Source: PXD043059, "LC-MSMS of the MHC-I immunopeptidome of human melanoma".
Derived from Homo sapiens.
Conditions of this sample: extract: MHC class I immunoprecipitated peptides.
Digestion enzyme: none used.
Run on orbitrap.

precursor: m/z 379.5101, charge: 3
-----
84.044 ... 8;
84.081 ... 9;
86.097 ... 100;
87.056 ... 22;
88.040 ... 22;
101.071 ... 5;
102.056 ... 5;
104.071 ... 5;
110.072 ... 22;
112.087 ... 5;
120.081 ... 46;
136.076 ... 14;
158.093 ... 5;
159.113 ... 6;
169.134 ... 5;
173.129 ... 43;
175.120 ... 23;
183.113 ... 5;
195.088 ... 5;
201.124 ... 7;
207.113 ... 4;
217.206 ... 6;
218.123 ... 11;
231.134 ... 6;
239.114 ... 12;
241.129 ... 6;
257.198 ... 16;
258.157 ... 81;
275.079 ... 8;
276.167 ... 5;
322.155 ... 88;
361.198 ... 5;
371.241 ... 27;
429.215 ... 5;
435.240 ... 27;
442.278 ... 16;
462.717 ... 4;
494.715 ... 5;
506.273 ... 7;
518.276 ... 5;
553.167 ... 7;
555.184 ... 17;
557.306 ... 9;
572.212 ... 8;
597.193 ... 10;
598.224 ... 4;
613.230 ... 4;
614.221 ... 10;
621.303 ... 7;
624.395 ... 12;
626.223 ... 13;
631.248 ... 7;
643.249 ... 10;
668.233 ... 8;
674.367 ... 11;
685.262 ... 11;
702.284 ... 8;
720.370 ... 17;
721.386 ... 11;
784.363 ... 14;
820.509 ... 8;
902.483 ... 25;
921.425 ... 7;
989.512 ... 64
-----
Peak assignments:
* 86.10 = imm L/I
* 87.06 = a_1
* 88.04 = imm D
* 110.07 = imm H
* 112.09 = imm R-NH3
* 136.08 = imm Y
* 158.09 = y_1-NH3
* 175.12 = y_1
* 218.12 = y_3^2
* 258.16 = y_2-CH4SO
* 322.16 = y_2
* 371.24 = y_3-CH4SO
* 435.24 = y_3
* 442.28 = y_4-CH4SO
* 506.27 = y_4
* 557.31 = y_5-CH4SO
* 614.22 = b_5-NH3
* 621.30 = y_5
* 631.25 = b_5
* 685.26 = b_6-NH3
* 702.28 = b_6
* 720.37 = y_6-CH4SO
* 784.36 = y_6
* 921.43 = y_7
Sequence: NTHYDAIM(ox)R (confident, 99%)
Mods: oxidation on M8
Molecular formula: C47H73N15O16S
Precursor error: +0.4 ppm
Backbone bonds with an ion: 7 of 8
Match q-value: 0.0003
Species: Homo sapiens
Neutral mass: 1135.508 Da
Order taken from the database: N1-T2